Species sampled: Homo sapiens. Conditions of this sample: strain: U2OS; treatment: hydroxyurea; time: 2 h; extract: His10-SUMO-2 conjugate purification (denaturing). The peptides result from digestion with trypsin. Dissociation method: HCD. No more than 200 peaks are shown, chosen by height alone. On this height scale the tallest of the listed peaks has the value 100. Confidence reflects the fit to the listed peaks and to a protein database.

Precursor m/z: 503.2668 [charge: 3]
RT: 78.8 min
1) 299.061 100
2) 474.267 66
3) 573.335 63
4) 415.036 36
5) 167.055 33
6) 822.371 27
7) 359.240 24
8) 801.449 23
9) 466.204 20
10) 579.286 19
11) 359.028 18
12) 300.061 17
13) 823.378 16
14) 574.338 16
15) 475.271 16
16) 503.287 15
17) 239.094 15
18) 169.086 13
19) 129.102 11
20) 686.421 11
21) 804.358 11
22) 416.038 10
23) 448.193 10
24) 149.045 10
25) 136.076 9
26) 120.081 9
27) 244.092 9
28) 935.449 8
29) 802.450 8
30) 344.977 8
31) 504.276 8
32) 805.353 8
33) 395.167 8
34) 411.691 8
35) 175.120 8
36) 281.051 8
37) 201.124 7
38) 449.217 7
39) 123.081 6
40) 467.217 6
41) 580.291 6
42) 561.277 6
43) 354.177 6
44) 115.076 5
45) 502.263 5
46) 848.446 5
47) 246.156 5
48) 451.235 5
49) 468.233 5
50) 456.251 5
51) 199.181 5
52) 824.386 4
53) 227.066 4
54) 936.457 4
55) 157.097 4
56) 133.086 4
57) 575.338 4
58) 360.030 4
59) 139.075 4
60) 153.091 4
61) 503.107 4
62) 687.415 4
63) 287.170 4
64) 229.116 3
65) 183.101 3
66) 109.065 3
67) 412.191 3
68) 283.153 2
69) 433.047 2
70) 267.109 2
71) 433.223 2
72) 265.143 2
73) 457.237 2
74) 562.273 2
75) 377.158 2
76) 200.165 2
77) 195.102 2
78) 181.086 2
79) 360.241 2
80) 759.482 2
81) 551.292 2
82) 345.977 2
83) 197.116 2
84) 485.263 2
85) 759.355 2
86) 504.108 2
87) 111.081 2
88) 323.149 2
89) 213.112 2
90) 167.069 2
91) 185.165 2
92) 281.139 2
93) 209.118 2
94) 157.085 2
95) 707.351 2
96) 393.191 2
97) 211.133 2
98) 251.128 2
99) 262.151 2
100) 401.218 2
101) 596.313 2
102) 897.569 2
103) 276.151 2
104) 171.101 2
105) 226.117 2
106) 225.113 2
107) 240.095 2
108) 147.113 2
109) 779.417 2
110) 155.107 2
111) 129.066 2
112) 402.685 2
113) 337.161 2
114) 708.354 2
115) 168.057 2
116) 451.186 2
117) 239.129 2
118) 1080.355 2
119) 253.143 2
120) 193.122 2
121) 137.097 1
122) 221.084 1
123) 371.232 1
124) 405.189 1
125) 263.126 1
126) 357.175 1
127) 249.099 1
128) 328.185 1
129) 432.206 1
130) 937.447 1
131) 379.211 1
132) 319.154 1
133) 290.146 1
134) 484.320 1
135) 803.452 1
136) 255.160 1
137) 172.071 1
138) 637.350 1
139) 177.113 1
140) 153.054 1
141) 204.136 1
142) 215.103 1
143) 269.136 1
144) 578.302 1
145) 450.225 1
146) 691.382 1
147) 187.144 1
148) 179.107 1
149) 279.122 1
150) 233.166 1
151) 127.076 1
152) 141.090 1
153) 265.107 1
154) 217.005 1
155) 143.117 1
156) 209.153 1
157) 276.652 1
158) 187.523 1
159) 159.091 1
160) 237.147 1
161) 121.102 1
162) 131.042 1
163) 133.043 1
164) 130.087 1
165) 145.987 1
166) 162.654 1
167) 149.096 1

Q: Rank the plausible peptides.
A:
* EHQALQDLVDLAR, 0.99

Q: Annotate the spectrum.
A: y1 (175.12), internal-DL-CO (201.12), internal-VD (215.10), internal-DL (229.12), internal-QD (244.09), y2 (246.16), b2-H2O (249.10), b2 (267.11), b5-H2O++ (281.14), y5++ (287.17), b5++ (290.15), internal-DLV (328.19), internal-HQA (337.16), b6++ (354.18), internal-LQD (357.18), y3 (359.24), y3 13C (360.24), b3-H2O (377.16), b3 (395.17), b7-H2O++ (402.69), b7++ (411.69), b7++ 13C (412.19), b4-H2O (448.19), y4-H2O (456.25), y4-NH3 (457.24), b4 (466.20), b8++ (468.23), y4 (474.27), y4 13C (475.27), a5 (551.29), b5-H2O (561.28), y5 (573.34), y5 13C (574.34), y5 13C2 (575.34), b5 (579.29), b5 13C (580.29), y6 (686.42), b6 (707.35), b6 13C (708.35), y7 (801.45), y7 13C (802.45), y7 13C2 (803.45), b7-H2O (804.36), b7 (822.37), b7 13C (823.38), b7 13C2 (824.39), b8 (935.45), b8 13C (936.46)

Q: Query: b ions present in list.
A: b2, b3, b4, b5, b6, b7 and b8.